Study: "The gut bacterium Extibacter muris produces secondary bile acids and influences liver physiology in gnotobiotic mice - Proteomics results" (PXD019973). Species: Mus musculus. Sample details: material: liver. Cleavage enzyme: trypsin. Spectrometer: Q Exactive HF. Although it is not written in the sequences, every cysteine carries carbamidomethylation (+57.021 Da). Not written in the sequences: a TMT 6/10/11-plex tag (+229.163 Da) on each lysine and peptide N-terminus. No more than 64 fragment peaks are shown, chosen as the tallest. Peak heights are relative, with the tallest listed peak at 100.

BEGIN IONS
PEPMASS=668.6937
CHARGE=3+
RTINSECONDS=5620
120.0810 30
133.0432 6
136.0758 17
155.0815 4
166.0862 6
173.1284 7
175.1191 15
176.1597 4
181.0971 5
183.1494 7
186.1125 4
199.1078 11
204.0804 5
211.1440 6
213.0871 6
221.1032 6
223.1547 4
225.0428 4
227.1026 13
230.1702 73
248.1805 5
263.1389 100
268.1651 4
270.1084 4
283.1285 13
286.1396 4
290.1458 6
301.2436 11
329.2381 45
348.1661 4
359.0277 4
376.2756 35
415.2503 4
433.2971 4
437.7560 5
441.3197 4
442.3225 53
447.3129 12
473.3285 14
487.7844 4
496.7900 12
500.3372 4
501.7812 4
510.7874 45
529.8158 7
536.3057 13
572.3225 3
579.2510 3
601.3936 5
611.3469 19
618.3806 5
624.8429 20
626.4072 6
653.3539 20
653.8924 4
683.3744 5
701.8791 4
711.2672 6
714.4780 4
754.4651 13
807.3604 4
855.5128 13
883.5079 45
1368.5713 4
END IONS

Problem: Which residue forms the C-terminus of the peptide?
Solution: F = phenylalanine.

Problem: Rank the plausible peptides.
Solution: VIPSQEHLDGPLPEPF
Confidence: secure, 99%

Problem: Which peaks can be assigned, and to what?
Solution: 263.1389 y2, 230.1702 cleaved tag, 442.3225 b2, 329.2381 b1, 883.5079 b6, 510.7874 b7²⁺, 120.0810 imm. F, 653.3539 b10²⁺, 624.8429 b9²⁺, 754.4651 b5, 227.1026 PE internal, 855.5128 a6, 301.2436 a1, 199.1078 PE-CO internal, 183.1494 IP-CO internal, 626.4072 b4, 211.1440 IP internal, 166.0862 y1, 270.1084 DGP internal, 268.1651 GPL internal, 155.0815 GP internal, 501.7812 b7-H2O²⁺, 701.8791 b11²⁺, 286.1396 LDG internal, 579.2510 PSQEH internal

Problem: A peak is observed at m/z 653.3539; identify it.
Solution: m/z 653.3539: b10²⁺, the first 10 residues (VIPSQEHLDG), charge 2+.

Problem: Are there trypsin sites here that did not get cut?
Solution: Missed sites: 0.